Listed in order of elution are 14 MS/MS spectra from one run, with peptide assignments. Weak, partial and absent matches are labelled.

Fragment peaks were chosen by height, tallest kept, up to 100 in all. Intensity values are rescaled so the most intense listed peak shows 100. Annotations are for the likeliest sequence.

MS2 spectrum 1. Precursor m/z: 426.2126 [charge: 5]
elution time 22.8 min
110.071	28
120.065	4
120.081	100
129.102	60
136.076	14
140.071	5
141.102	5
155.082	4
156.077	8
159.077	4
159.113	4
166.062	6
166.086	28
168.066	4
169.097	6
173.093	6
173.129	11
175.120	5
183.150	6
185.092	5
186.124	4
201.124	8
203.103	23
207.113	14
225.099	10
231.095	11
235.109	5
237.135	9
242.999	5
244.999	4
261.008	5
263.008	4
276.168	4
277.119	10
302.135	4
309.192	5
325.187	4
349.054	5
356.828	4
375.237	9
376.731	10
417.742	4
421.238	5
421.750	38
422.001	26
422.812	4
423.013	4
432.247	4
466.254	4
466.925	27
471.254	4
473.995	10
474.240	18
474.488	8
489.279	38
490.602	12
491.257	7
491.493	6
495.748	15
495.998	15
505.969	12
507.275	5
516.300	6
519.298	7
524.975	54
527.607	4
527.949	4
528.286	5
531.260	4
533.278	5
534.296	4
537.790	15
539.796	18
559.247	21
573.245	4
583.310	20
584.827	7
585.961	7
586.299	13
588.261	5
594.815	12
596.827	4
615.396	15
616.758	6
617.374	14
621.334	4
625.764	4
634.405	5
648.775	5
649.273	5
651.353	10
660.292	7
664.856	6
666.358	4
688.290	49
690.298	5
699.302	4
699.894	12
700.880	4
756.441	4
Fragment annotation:
ion	m/z
y1	120.065
y2	276.168
y3	375.237
y4	489.279
y5	617.374
y5++	309.192
y9++	516.300
y10++	584.827
y11++	666.358
y13+++	533.278
y15+++	585.961
b2	235.109
b11++	648.775
b12++	699.302
b12-H2O++	690.298
a2	207.113
prec-NH3^5	422.812
int AET	302.135
imm. H	110.071
imm. F	120.081
imm. Y	136.076
prec-NH3^5 isotope	423.013
y15+++ isotope	586.299
b11++ isotope	649.273
Top hit: FSHGTHEYHAETIKNVRT
ID confidence: 99%
Lower-ranked matches: -
Error: -1.3 ppm | Bond coverage: 13 of 17 | Taxon: Homo sapiens | Precursor neutral mass: 2126.027 Da

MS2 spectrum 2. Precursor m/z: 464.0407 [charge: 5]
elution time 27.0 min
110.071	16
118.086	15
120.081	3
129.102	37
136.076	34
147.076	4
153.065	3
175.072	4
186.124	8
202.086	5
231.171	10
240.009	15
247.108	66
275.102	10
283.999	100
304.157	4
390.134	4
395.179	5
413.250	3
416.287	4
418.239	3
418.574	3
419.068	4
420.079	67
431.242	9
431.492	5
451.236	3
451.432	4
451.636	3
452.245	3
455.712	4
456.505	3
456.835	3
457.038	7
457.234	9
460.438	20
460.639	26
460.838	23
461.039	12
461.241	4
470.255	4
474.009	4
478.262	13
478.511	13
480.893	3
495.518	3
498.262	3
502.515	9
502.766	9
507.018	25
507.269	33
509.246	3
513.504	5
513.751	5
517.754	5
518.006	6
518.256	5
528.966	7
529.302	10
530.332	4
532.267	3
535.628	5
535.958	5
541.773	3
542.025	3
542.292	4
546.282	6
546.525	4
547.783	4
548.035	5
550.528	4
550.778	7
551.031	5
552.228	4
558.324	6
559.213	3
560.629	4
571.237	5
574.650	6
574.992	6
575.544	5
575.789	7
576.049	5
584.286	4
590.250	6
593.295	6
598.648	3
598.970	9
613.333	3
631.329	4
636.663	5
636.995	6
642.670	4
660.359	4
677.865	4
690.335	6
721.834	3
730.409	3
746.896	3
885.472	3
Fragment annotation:
ion	m/z
y1	118.086
y2	231.171
y4	416.287
y5	530.332
y7	730.409
y11++	558.324
y12+++	418.239
y15+++	528.966
y16+++	574.650
b2-NH3	275.102
b3-NH3	390.134
prec-H2O^5	460.438
prec-NH3^5	460.639
imm. H	110.071
imm. F	120.081
imm. Y	136.076
y12+++ isotope	418.574
prec-NH3^5 isotope	460.838
prec-NH3^5 2nd isotope	461.039
prec-NH3^5 3rd isotope	461.241
y15+++ isotope	529.302
Top hit: QYDSTHGKFHGTVKAENGKLV
ID confidence: 90%
Lower-ranked matches: -
Error: +0.5 ppm | Bond coverage: 9 of 20 | Taxon: Homo sapiens | Precursor neutral mass: 2315.167 Da

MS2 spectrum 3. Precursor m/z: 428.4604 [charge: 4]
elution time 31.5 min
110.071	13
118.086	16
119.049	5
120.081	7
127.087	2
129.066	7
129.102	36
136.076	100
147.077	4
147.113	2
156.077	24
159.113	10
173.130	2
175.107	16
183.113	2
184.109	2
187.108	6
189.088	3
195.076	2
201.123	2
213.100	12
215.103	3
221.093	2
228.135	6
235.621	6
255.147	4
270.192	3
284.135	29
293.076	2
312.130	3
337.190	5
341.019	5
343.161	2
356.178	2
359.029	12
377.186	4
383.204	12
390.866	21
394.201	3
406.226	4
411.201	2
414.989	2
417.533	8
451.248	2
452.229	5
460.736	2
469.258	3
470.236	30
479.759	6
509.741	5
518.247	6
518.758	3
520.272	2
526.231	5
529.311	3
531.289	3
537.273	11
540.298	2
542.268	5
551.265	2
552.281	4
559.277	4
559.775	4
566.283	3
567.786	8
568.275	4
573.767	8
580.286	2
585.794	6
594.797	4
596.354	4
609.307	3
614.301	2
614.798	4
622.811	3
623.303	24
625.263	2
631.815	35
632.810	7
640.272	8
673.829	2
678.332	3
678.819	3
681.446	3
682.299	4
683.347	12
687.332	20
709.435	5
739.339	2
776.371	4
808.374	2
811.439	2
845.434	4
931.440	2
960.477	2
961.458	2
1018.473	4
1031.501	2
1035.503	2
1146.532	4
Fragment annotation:
ion	m/z
y1	118.086
y2	175.107
b2	129.066
b3	228.135
b4	343.161
b9	931.440
b10	1018.473
b10++	509.741
b11++	566.283
b12++	594.797
b13++	623.303
b14++	687.332
b8-H2O	776.371
b13-H2O++	614.301
b14-H2O++	678.332
b14-NH3++	678.819
int ADKH	452.229
int DKHH	518.247
imm. H	110.071
imm. Y	136.076
Top hit: GAVDADKHHSLGGQYGV
ID confidence: 99%
Lower-ranked matches: -
Error: +0.2 ppm | Bond coverage: 11 of 16 | Taxon: Homo sapiens | Precursor neutral mass: 1709.812 Da
Probably co-isolated: NPDFKGGVSVAGH [z=3] - y1 156.077, y2 213.100, y3 284.135, y4 383.204, y5 470.236, y8 683.347, y9 811.439

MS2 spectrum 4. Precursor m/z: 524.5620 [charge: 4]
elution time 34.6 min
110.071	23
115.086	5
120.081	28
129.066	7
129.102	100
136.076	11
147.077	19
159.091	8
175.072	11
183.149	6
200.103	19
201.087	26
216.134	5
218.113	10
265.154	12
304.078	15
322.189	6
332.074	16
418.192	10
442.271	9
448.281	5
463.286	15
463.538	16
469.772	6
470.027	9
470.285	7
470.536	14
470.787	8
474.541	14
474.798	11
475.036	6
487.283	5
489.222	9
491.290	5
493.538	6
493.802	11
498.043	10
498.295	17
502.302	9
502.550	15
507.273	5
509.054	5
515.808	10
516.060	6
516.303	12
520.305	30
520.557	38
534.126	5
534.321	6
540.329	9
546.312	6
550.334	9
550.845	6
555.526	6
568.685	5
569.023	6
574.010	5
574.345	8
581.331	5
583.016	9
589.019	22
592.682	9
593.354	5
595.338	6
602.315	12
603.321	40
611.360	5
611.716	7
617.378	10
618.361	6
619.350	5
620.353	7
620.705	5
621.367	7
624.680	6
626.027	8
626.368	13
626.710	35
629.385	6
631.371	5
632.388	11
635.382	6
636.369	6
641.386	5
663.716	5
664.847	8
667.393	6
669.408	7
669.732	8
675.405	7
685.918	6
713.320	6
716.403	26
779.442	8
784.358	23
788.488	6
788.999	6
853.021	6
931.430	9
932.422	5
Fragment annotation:
ion	m/z
y2	218.113
b2	175.072
b4	418.192
b5	489.222
b6	602.315
b9++	493.802
b12++	629.385
b13++	685.918
b16+++	589.019
b17+++	626.710
b18+++	669.408
y2-H2O	200.103
y2-NH3	201.087
y10-H2O++	546.312
a2	147.077
prec-NH3++++	520.305
imm. H	110.071
prec-NH3++++ isotope	520.557
Top hit: SSKDAIKKKLTGIKHELQA
ID confidence: 99%
Lower-ranked matches: -
Error: +1.3 ppm | Bond coverage: 10 of 18 | Taxon: Homo sapiens | Precursor neutral mass: 2094.219 Da

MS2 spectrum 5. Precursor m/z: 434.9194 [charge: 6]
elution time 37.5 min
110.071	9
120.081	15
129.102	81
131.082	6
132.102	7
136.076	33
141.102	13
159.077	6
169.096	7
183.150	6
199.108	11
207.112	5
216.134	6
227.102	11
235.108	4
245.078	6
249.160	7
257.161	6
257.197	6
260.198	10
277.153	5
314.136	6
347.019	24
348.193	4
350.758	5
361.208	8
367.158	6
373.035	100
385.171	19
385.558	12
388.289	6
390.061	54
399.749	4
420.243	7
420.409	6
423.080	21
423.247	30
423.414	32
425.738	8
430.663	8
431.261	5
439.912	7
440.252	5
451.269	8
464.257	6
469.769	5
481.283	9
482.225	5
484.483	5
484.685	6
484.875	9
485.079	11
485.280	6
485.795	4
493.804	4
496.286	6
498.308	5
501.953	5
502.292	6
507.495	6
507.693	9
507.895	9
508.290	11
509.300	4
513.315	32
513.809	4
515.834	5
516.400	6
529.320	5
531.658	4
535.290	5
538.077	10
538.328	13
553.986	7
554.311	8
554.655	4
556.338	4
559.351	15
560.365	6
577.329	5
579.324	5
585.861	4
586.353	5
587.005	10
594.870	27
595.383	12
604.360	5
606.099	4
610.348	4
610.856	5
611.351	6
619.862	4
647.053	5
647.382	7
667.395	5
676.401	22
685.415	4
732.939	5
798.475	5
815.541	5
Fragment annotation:
ion	m/z
y1	132.102
y2	260.198
y3	388.289
y6++	350.758
y7	815.541
y9++	515.834
y10++	559.351
y11++	594.870
y12++	676.401
y12+++	451.269
y13++	732.939
y16+++	604.360
y17+++	647.053
y23^6	423.080
b2	169.096
b4	385.171
y11-H2O++	585.861
y11-NH3++	586.353
y12-H2O++	667.395
b4-H2O	367.158
b10-H2O++	496.286
a2	141.102
int PES	314.136
int IYA	348.193
int PESAP	482.225
imm. Y	136.076
y23^6 isotope	423.247
y23^6 2nd isotope	423.414
y17+++ isotope	647.382
Top hit: APESAPLKSKMIYASSKDAIKKKL
ID confidence: 99%
Lower-ranked matches: -
Error: +0.3 ppm | Bond coverage: 15 of 23 | Taxon: Homo sapiens | Precursor neutral mass: 2603.473 Da

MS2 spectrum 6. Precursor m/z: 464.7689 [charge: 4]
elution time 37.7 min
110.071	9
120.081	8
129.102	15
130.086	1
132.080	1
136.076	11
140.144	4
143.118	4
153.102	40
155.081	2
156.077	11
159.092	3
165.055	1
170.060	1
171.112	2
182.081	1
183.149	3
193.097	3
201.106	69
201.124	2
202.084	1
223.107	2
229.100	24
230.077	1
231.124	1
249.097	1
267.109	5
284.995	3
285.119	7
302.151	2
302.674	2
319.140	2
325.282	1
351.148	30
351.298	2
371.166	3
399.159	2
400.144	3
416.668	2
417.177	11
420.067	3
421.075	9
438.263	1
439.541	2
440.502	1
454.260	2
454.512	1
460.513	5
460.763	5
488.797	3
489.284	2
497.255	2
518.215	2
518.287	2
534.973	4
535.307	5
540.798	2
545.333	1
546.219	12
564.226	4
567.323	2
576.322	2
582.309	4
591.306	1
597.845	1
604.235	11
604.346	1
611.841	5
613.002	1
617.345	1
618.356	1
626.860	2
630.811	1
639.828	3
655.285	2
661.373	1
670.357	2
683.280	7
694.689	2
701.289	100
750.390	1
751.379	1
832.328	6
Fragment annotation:
ion	m/z
y3+++	130.086
y4	535.307
y8++	438.263
y9++	488.797
y10++	545.333
y11++	626.860
y13+++	489.284
y14+++	534.973
y15++++	440.502
b5	604.346
b5++	302.674
b9++	540.798
b10++	576.322
b11++	611.841
b12++	661.373
y4-NH3	518.287
y5-NH3	617.345
y11-NH3++	618.356
b6-NH3	750.390
b10-H2O++	567.323
prec-NH3++++	460.513
imm. H	110.071
imm. F	120.081
imm. Y	136.076
prec-NH3++++ isotope	460.763
Top hit: PRHGRYLTVAAVFRGR
ID confidence: 90%
Lower-ranked matches: -
Error: +1.3 ppm | Bond coverage: 12 of 15 | Precursor neutral mass: 1855.046 Da
Probably co-isolated: PMPGFDEH [z=2] - y1 156.077, b2 229.100, y2 285.119, y3 400.144, y5 604.235, y6 701.289, y7 832.328

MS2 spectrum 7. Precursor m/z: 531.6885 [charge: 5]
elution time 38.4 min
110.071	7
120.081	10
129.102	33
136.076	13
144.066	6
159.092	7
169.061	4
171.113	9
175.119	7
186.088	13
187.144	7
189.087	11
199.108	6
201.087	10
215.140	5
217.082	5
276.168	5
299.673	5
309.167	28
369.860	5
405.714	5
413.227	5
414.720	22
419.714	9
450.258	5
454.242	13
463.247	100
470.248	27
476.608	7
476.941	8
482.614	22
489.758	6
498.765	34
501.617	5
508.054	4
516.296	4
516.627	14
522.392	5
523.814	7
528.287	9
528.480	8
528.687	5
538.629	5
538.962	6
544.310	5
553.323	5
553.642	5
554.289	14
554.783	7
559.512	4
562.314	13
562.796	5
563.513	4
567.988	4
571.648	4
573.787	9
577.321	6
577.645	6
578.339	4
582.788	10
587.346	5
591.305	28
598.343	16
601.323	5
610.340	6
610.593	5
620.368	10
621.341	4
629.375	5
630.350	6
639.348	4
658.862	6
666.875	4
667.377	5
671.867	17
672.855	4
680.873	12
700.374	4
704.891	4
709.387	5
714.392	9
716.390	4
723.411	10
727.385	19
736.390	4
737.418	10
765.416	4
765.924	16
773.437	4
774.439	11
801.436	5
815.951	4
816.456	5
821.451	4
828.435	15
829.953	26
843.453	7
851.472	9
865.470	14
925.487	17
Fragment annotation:
ion	m/z
y1	175.119
y2	276.168
y3	413.227
y4	470.248
y5	598.343
y5++	299.673
y6	727.385
y7	828.435
y7++	414.720
y8	925.487
y8++	463.247
y8+++	309.167
y9++	498.765
y10++	562.796
y11++	591.305
b2	217.082
b10++	630.350
b11++	680.873
b12++	737.418
b13++	765.924
b14++	829.953
b14+++	553.642
b15++	865.470
b15+++	577.321
y7-H2O++	405.714
y9-H2O++	489.758
y11-NH3++	582.788
b10-H2O++	621.341
b11-H2O++	671.867
a2	189.087
prec-NH3^5	528.287
int IG	171.113
int GQ	186.088
int IT-CO	187.144
int PT	199.108
int IT	215.140
imm. H	110.071
imm. F	120.081
Top hit: DTNDRFLRKITIGQAPTEKGHTR
ID confidence: 99%
Lower-ranked matches: -
Error: +0.5 ppm | Bond coverage: 14 of 22 | Taxon: Homo sapiens | Precursor neutral mass: 2653.406 Da

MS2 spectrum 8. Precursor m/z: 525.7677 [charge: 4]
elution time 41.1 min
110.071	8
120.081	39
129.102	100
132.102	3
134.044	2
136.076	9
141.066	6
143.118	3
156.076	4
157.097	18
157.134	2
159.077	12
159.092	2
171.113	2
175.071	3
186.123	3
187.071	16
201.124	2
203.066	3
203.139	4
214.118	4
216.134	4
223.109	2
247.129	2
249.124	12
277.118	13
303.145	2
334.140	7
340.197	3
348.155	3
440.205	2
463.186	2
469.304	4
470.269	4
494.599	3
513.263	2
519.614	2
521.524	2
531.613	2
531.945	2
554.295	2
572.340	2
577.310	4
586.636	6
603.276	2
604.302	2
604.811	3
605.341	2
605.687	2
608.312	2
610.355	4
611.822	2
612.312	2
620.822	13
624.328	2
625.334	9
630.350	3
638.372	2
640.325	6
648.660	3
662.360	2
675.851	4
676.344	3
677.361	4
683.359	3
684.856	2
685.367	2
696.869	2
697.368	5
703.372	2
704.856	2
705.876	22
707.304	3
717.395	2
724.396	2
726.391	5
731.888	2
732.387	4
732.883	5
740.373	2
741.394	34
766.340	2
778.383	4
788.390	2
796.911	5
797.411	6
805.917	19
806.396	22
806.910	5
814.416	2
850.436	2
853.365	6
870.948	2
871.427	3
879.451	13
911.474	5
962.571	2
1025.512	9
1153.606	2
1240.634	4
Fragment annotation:
ion	m/z
y1	132.102
y2	203.139
y3	340.197
y6	726.391
y8	911.474
y9	1025.512
y9++	513.263
y10	1153.606
y10++	577.310
y11	1240.634
y11++	620.822
y12++	677.361
y13++	705.876
y14++	741.394
y14+++	494.599
y15++	805.917
y16++	879.451
y16+++	586.636
y18+++	648.660
b2	157.097
b3	214.118
y5-NH3	608.312
y11-H2O++	611.822
y11-NH3++	612.312
y13-H2O++	696.869
y13-NH3++	697.368
y14-H2O++	732.387
y14-NH3++	732.883
y15-H2O++	796.911
a2	129.102
a3	186.123
int GI-CO	143.118
int GE-CO	159.077
int GI	171.113
int GE	187.071
int IS	201.124
int SK	216.134
int EF-CO	249.124
int EF	277.118
int GEF	334.140
int FEA	348.155
int GEFE	463.186
imm. H	110.071
imm. F	120.081
y15-H2O++ isotope	797.411
Top hit: GVGEFEAGISKNGQTREHAL
ID confidence: 99%
Lower-ranked matches: -
Error: +1.0 ppm | Bond coverage: 15 of 19 | Precursor neutral mass: 2099.042 Da

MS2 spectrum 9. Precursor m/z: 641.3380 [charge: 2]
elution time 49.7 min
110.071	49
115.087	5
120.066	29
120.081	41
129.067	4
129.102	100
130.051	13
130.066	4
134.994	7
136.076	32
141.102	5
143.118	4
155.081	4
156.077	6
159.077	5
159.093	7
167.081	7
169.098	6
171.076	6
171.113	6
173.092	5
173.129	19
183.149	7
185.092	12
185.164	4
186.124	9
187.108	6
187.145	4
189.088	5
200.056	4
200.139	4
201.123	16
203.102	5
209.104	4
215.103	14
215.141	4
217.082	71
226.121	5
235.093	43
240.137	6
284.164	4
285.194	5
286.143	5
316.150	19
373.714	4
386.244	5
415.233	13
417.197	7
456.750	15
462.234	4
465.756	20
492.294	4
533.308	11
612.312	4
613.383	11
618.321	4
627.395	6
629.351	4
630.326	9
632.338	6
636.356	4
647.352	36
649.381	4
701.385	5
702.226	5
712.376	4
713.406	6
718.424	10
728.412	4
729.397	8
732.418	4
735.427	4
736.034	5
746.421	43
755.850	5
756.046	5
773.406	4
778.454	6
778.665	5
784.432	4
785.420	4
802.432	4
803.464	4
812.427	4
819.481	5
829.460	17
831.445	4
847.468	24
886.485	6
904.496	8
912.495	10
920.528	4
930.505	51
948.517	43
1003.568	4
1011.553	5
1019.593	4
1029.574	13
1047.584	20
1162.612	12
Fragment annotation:
ion	m/z
y1	120.066
y2	235.093
b2	186.124
b3	285.194
b4	386.244
b5	533.308
b6	647.352
b7	746.421
b7++	373.714
b8	847.468
b9	948.517
b10	1047.584
b11	1162.612
y2-H2O	217.082
y3-H2O	316.150
y4-H2O	417.197
b2-NH3	169.098
b6-NH3	630.326
b7-H2O	728.412
b7-NH3	729.397
b8-H2O	829.460
b8-H2O++	415.233
b9-H2O	930.505
b9-H2O++	465.756
b10-H2O	1029.574
a7	718.424
a10	1019.593
prec-H2O++	632.338
int VT-CO	173.129
int TT-H2O	185.092
int VD-CO	187.108
int VT	201.123
int TT	203.102
int VD	215.103
int VTFN	462.234
imm. F	120.081
Top hit: KGVTFNVTTVDT
ID confidence: 99%
Lower-ranked matches: -
Error: +0.2 ppm | Bond coverage: 10 of 11 | Taxon: Homo sapiens | Precursor neutral mass: 1280.661 Da

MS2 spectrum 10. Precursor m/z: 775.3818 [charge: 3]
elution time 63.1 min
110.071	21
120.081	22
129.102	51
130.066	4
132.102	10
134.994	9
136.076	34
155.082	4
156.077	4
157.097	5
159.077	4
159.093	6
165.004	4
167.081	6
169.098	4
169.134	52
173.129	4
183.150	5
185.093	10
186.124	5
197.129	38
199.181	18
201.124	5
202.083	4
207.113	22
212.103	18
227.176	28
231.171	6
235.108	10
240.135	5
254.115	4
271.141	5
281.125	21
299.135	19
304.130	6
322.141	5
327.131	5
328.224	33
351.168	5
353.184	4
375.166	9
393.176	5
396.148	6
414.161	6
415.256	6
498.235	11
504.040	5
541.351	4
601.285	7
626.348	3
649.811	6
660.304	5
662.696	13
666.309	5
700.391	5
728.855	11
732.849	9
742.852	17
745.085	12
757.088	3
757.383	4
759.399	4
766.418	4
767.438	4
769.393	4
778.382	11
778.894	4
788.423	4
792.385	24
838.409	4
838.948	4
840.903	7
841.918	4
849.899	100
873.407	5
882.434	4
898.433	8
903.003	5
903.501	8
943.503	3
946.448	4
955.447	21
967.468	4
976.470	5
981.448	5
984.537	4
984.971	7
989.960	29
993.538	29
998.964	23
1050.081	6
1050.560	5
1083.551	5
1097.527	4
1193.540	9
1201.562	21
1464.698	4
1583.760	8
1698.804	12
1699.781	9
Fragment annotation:
ion	m/z
y1	132.102
y2	231.171
y3	328.224
y4	415.256
y6	626.348
y13++	769.393
b2	235.108
b3	322.141
b4	393.176
b11	1201.562
b11++	601.285
b12++	649.811
b13++	742.852
b14	1583.760
b14++	792.385
b15	1698.804
b15++	849.899
b16++	898.433
b17++	955.447
b18++	998.964
b3-H2O	304.130
b4-H2O	375.166
b17-H2O++	946.448
b18-H2O++	989.960
a2	207.113
int SP-CO	157.097
int SA	159.077
int SP-H2O	167.081
int PV-CO	169.134
int SP	185.093
int PV	197.129
int NS	202.083
int PN	212.103
int PNS-H2O	281.125
int PNS	299.135
int DPN	327.131
int DPNS	414.161
int PWVD	498.235
imm. H	110.071
imm. Y	136.076
imm. W	159.093
Top hit: AYSALGSHREEPWVDPNSPVL
ID confidence: 99%
Lower-ranked matches: -
Error: +0.1 ppm | Bond coverage: 14 of 20 | Precursor neutral mass: 2323.124 Da

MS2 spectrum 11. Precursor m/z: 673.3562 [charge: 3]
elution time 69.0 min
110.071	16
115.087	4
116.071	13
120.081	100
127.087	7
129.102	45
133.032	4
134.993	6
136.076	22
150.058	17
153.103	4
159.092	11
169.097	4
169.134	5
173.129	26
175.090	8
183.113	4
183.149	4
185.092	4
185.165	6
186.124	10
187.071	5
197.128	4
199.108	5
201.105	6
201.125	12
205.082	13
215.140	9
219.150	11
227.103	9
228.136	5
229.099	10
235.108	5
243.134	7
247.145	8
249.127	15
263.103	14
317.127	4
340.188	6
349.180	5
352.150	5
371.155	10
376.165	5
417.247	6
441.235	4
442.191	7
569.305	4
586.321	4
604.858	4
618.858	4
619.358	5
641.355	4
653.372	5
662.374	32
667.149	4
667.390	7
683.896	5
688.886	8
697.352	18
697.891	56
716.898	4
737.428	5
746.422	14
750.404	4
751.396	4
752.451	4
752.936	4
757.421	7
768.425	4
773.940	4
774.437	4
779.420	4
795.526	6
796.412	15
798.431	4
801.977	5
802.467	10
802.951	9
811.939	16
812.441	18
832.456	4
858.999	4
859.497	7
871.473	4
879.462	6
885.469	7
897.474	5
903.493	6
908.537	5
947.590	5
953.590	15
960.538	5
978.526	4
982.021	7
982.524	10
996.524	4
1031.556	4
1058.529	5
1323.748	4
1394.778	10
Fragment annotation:
ion	m/z
y1	150.058
y2	249.127
b8	795.526
b10	953.590
b13++	604.858
b14	1323.748
b14++	662.374
b15	1394.778
b15++	697.891
b16++	746.422
b17++	811.939
b18++	885.469
b14-H2O++	653.372
b15-H2O++	688.886
int PSAD	371.155
int PSADA	442.191
imm. F	120.081
b17++ isotope	812.441
Top hit: GGAKRVIISAPSADAPMFVM
ID confidence: 90%
Lower-ranked matches: -
Error: -1.0 ppm | Bond coverage: 9 of 19 | Taxon: Homo sapiens | Precursor neutral mass: 2017.047 Da

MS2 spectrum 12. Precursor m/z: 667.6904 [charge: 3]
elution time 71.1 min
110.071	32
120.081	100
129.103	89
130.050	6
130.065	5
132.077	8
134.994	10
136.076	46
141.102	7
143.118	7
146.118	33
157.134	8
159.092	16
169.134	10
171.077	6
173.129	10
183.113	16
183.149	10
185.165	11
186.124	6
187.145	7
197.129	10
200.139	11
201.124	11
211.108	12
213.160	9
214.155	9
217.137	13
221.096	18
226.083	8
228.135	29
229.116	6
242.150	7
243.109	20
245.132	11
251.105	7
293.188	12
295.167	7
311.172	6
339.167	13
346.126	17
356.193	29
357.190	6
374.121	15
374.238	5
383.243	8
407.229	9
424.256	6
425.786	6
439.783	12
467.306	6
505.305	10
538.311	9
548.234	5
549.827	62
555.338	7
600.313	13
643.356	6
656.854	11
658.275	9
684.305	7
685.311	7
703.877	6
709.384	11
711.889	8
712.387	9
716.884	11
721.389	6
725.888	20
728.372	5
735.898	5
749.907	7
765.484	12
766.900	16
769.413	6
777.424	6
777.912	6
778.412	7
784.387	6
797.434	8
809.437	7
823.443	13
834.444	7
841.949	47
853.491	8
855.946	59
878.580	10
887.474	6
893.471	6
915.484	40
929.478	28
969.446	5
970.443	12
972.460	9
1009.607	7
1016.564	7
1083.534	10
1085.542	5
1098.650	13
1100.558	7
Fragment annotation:
ion	m/z
y2	221.096
y10	1098.650
y10++	549.827
y13++	709.384
y14++	766.900
y15++	823.443
y16++	887.474
b2	228.135
b3	356.193
b15++	834.444
b2-NH3	211.108
b3-NH3	339.167
a2	200.139
int PRGNI	538.311
imm. F	120.081
Top hit: INQLDGFDPRGNIKVLMA
ID confidence: 90%
Lower-ranked matches: -
Error: -1.0 ppm | Bond coverage: 7 of 17 | Taxon: Homo sapiens | Precursor neutral mass: 2000.049 Da

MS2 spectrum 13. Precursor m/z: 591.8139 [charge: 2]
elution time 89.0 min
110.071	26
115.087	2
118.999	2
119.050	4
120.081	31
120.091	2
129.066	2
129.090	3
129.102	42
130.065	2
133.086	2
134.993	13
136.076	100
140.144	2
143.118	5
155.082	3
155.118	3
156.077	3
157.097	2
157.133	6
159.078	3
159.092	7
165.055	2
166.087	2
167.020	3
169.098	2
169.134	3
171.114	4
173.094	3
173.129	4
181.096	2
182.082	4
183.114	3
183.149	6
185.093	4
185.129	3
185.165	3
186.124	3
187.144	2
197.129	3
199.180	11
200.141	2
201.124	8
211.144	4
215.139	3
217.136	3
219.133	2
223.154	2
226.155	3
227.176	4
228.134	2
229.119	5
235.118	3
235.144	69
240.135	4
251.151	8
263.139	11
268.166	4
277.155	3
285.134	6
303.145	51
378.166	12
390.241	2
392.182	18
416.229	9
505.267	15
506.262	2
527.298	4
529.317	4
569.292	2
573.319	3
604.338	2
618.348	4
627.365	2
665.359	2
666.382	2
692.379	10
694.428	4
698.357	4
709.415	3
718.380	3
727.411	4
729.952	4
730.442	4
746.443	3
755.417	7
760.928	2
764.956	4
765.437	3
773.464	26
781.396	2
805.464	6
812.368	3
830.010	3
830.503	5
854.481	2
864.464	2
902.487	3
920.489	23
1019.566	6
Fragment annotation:
ion	m/z
y1	166.087
y2	303.145
y3	416.229
y4	529.317
y5	692.379
y6	805.464
y7	920.489
y8	1019.566
b2	263.139
b3	378.166
y2-H2O	285.134
y7-H2O	902.487
a2	235.144
int LI-CO	199.180
int DL-CO	201.124
int IH-CO	223.154
int LI	227.176
int DL	229.119
int IH	251.151
int LY	277.155
int LYL	390.241
int DLY	392.182
int DLYL	505.267
int YLIH	527.298
imm. H	110.071
imm. F	120.081
imm. Y	136.076
Top hit: YVDLYLIHF
ID confidence: 50%
Lower-ranked matches: YVDLYLLHF, probability 50%
Precursor neutral mass: 1181.613 Da

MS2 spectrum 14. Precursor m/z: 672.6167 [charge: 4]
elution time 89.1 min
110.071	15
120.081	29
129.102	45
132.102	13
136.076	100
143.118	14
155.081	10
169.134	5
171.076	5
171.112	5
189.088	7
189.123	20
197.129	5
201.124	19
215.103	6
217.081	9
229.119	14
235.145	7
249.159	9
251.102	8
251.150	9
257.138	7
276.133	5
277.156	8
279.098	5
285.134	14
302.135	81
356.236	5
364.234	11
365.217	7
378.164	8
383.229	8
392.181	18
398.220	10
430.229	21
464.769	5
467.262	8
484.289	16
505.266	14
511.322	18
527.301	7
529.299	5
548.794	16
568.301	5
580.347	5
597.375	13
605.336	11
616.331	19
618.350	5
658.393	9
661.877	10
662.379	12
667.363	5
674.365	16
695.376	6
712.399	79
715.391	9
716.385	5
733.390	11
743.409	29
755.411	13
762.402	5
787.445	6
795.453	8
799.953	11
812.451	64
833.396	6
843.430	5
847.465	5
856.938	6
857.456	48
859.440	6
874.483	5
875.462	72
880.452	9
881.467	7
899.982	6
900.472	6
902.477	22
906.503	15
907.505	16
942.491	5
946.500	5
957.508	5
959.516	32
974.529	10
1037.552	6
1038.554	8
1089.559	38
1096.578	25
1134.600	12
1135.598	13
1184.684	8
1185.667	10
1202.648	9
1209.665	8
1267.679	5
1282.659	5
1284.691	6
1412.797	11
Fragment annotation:
ion	m/z
y3	302.135
y4	430.229
y5	529.299
y6	616.331
y8	812.451
y9	959.516
y10	1096.578
y10++	548.794
y11	1209.665
y11++	605.336
y12++	661.877
y13++	743.409
y14++	799.953
y15++	857.456
b4	484.289
b5	597.375
b6	712.399
b7	875.462
b8	974.529
b9	1089.559
b10	1202.648
b22+++	847.465
y8-NH3++	398.220
y9-NH3	942.491
b4-NH3	467.262
b5-NH3	580.347
b6-NH3	695.376
b8-NH3	957.508
int PG	155.081
int PV-CO	169.134
int PV	197.129
int LD-CO	201.124
int VD	215.103
int LD	229.119
int LY-CO	249.159
int DY-CO	251.102
int IH	251.150
int HF-CO	257.138
int LY	277.156
int DY	279.098
int HF	285.134
int LIH	364.234
int DYV	378.164
int PVSV	383.229
int LDY	392.181
int DLYL	505.266
int PVSVK	511.322
int YLIH	527.301
imm. H	110.071
imm. F	120.081
imm. Y	136.076
y12++ isotope	662.379
Top hit: KNLQLDYVDLYLIHFPVSVKPGE
ID confidence: 99%
Lower-ranked matches: -
Error: +0.2 ppm | Bond coverage: 17 of 22 | Precursor neutral mass: 2686.438 Da
Probably co-isolated: TDFQKIFPMGDRLYIGL [z=3] - y1 132.102, y2 189.123, b2 217.081, b6 733.390, b7 880.452, y8 906.503, y9 1037.552, y10 1134.600

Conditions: Species in the dataset: Escherichia coli and Homo sapiens. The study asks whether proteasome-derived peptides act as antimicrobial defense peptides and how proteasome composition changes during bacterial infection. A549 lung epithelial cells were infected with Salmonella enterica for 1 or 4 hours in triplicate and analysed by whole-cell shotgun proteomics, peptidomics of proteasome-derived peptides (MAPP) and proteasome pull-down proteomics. Recorded for this sample: strain: A549; material: cells. Protease treatment was omitted before the peptides were measured. These are HCD spectra acquired on Orbitrap Exploris 480.